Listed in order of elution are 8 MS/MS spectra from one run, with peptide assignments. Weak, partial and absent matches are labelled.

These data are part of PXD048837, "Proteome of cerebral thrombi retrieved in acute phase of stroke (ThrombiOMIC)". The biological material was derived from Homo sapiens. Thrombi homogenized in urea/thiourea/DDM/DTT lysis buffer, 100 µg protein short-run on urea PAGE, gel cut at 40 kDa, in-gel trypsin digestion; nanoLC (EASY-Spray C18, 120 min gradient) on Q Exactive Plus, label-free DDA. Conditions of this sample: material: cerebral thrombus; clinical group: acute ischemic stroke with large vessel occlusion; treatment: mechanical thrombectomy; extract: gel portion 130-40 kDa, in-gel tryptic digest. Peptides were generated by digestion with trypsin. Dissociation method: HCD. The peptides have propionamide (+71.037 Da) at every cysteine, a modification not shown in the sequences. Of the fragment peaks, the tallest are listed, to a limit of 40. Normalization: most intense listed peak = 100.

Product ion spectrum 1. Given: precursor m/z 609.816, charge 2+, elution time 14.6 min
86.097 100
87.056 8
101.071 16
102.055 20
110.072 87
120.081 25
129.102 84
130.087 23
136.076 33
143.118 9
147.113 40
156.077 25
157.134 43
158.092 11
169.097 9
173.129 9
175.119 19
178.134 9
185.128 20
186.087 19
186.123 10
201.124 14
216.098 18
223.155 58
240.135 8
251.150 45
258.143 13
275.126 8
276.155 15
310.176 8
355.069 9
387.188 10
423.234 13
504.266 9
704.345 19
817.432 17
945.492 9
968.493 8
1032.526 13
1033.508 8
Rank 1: KEEVTQVEEK
P(correct): 0.85
Close rivals: another sequence or form (confidence 0.15)
Fragment matches: 129.102: y1-H2O, 147.113: y1, 130.087: y1-NH3, 102.055: imm. E, 101.071: imm. Q, 276.155: y2, 258.143: b2, 387.188: b3, 504.266: y4, 240.135: b2-H2O

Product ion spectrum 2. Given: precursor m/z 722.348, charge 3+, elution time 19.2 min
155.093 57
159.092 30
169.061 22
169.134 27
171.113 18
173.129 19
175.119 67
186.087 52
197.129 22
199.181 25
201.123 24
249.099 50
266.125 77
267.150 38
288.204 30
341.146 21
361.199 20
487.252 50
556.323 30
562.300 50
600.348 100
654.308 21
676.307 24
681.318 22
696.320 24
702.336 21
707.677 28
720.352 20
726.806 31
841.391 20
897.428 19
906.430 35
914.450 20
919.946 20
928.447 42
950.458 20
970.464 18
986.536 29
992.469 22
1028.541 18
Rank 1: HQLYIDETVNSNIPTNLR, carrying a calcium ion in place of two protons (+37.947 Da) at an undetermined site
P(correct): 0.40
Close rivals: another sequence or form (confidence 0.60)
Fragment matches: 600.348: y5, 266.125: b2, 175.119: y1, 249.099: b2-NH3, 726.806: b12²⁺, 288.204: y2, 361.199: b3-H2O, 950.458: y16²⁺, 1028.541: y9

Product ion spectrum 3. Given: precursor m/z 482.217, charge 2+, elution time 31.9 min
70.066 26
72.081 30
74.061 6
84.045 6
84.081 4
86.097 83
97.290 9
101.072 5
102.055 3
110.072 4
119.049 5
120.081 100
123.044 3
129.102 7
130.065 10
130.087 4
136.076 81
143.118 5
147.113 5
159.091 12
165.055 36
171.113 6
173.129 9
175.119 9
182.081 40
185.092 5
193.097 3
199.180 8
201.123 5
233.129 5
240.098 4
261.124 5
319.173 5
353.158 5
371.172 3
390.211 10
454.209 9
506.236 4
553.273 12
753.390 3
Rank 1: unidentified

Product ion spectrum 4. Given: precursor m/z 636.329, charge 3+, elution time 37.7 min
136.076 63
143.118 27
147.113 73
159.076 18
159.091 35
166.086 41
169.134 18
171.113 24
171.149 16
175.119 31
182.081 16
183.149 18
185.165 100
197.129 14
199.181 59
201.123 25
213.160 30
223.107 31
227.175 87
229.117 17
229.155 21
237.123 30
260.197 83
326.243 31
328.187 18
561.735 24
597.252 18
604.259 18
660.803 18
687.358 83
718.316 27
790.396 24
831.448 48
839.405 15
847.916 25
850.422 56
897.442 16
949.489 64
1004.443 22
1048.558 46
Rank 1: IVDLGDNLEDALILDIK with a calcium ion in place of two protons (+37.947 Da); the site is not settled
P(correct): 0.30
Close rivals: another sequence or form (confidence 0.70)
Fragment matches: 185.165: a2, 260.197: y2, 147.113: y1, 213.160: b2, 847.916: y15²⁺, 790.396: y14²⁺, 328.187: b3, 897.442: y16²⁺, 839.405: y15-NH3²⁺

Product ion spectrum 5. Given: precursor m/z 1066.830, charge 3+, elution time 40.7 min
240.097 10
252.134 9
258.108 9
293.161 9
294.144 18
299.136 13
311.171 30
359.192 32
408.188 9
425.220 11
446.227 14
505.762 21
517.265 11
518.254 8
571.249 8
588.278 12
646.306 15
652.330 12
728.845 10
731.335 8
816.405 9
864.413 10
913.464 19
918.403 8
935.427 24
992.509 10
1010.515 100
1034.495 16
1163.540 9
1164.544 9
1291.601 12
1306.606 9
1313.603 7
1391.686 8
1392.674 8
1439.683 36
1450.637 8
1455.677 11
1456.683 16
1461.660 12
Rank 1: NPVNYFAEVEQIAFDPSNMPPGIEASPDK with a sodium ion in place of a proton (+21.982 Da); the site is not settled
P(correct): 0.90
Close rivals: none in contention
Fragment matches: 1010.515: y10, 1439.683: y14, 359.192: y3, 311.171: b3, 935.427: b8, 505.762: y10²⁺, 913.464: y9, 294.144: b3-NH3, 1034.495: b9, 646.306: y6, 446.227: y4, 299.136: PSN internal, 1291.601: b11, 588.278: b5, 517.265: y5, 425.220: b4, 992.509: y10-H2O, 240.097: EQ-H2O internal, 1163.540: b10, 1164.544: b10 13C, 258.108: EQ internal, 252.134: PPG internal, 293.161: b3-H2O, 408.188: b4-NH3, 816.405: y8, 571.249: b5-NH3, 918.403: b8-NH3

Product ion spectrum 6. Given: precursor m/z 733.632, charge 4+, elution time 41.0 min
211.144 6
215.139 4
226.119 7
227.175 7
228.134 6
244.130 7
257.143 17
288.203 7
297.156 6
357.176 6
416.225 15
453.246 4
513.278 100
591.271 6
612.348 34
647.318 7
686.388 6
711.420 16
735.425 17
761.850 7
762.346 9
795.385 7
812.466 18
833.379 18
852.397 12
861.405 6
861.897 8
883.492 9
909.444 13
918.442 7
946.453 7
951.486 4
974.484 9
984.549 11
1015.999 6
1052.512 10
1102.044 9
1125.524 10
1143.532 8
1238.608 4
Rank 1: VGSAADIPINISETDLSLLTATVVPPSGR + a potassium ion in place of a proton (+37.956 Da) (site open)
P(correct): 0.40
Close rivals: another sequence or form (confidence 0.60)
Fragment matches: 513.278: y5, 612.348: y6, 812.466: y8, 257.143: y5²⁺, 711.420: y7, 416.225: y4, 984.549: y10, 883.492: y9, 244.130: b3, 226.119: b3-H2O, 227.175: LL internal, 211.144: IP internal, 297.156: b4-H2O, 228.134: IN internal, 215.139: LT internal

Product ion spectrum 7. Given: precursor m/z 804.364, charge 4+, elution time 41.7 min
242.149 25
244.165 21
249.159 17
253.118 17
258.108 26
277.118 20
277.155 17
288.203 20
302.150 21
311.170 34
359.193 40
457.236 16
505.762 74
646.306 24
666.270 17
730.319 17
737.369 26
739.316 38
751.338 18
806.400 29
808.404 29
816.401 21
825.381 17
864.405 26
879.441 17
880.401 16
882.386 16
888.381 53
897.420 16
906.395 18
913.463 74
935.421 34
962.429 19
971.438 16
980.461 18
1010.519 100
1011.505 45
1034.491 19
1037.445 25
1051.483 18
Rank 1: NPVNYFAEVEQIAFDPSNMPPGIEASPDK and a calcium ion in place of two protons (+37.947 Da), position not fixed by the fragments
P(correct): 0.40
Close rivals: another sequence or form (confidence 0.60)
Fragment matches: 1010.519: y10, 505.762: y10²⁺, 913.463: y9, 359.193: y3, 311.170: b3, 935.421: b8, 258.108: EQ internal, 242.149: QI internal, 646.306: y6, 816.401: y8, 1034.491: b9, 962.429: y18²⁺, 457.236: y9²⁺

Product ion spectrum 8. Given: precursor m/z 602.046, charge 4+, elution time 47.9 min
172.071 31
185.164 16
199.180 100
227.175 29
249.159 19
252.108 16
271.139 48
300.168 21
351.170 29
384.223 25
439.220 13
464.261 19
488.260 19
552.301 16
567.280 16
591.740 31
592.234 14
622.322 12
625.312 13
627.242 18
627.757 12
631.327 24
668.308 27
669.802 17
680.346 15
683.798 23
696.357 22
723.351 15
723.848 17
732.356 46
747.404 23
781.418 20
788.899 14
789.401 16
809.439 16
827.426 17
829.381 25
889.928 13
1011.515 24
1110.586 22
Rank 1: VNHLYSDLSDALVIFQLYEK with a calcium ion in place of two protons (+37.947 Da) (unlocalised)
P(correct): 0.40
Close rivals: another sequence or form (confidence 0.60)
Fragment matches: 732.356: y12²⁺, 591.740: b10²⁺, 829.381: b7, 683.798: b12²⁺, 464.261: b4, 827.426: y6, 723.848: y12-NH3²⁺, 552.301: y4, 789.401: y13²⁺ 13C, 723.351: y12-H2O²⁺, 788.899: y13²⁺, 889.928: y15²⁺, 439.220: y3